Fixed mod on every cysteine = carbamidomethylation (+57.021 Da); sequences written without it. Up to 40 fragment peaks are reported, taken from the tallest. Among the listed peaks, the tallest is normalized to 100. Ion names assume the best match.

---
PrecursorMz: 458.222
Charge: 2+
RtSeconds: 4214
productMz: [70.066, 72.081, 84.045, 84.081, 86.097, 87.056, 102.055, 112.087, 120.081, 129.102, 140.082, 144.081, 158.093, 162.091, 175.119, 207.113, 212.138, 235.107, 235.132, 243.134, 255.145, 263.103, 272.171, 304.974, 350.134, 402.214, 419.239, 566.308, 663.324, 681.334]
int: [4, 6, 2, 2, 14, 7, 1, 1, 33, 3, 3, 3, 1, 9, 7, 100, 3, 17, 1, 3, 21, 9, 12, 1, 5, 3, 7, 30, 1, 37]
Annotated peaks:
70.066  imm. P
112.087  imm. R-NH3
120.081  imm. F
158.093  y1-NH3
175.119  y1
207.113  a2
235.107  b2
255.145  y2-NH3
263.103  int(FD)
272.171  y2
350.134  b3
402.214  y3-NH3
419.239  y3
566.308  y4
663.324  y5-H2O
681.334  y5
Top candidate: SFDFFPR (secure)
Formula: C45H58N10O11; Monoisotopic mass: 914.4287 Da; Intensity explained: 84%; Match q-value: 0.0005; Neutral mass: 914.429 Da; Order not fixed by the main ion series: S1-F2

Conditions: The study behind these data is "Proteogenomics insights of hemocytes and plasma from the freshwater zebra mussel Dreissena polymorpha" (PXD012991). The sample was sourced from Dreissena polymorpha. For digestion, trypsin was used. These spectra were measured on Q Exactive.